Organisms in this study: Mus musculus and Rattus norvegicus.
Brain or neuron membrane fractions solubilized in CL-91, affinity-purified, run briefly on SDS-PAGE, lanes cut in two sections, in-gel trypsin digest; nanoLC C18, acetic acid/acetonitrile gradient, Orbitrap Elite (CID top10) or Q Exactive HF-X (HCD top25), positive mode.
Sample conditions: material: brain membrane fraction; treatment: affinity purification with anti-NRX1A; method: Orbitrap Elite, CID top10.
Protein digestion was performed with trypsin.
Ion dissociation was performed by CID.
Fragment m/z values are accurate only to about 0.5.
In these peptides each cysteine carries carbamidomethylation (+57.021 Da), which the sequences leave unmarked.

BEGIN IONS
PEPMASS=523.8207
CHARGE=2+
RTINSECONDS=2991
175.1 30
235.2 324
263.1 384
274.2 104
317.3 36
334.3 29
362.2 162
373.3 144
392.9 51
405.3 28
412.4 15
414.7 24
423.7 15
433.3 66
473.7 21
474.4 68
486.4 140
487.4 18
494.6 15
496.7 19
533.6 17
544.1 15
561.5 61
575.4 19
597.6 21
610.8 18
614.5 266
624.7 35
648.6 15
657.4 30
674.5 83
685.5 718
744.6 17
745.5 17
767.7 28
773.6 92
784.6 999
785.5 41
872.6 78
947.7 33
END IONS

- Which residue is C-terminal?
  Arginine [R].

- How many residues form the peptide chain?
  9 residues.

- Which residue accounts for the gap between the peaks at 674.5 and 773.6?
  The distance between the peaks is 99.1, which fits the residue mass of valine (V), 99.1.

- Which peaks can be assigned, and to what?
    175.1 y1
  274.2 y2
  373.3 y3
  486.4 y4
  614.5 y5
  685.5 y6
  784.6 y7
  392.9 y7 2+
  947.7 y8
  474.4 y8 2+
  263.1 b2
  362.2 b3
  433.3 b4
  561.5 b5
  674.5 b6
  773.6 b7
  872.6 b8
  767.7 y7-NH3
  657.4 b6-NH3
  235.2 a2
  334.3 a3
  405.3 a4
  487.4 y4 isotope
  785.5 y7 isotope

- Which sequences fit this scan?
  VYVAQLVVR
Conf.: 0.99

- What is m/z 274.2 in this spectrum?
  Peak m/z 274.2 -> y2: the last 2 residues (VR), charge 1+.

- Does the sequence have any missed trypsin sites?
  Zero.

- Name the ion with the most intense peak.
  m/z 784.6 is labelled y7, which refers to the last 7 residues (VAQLVVR), charge 1+.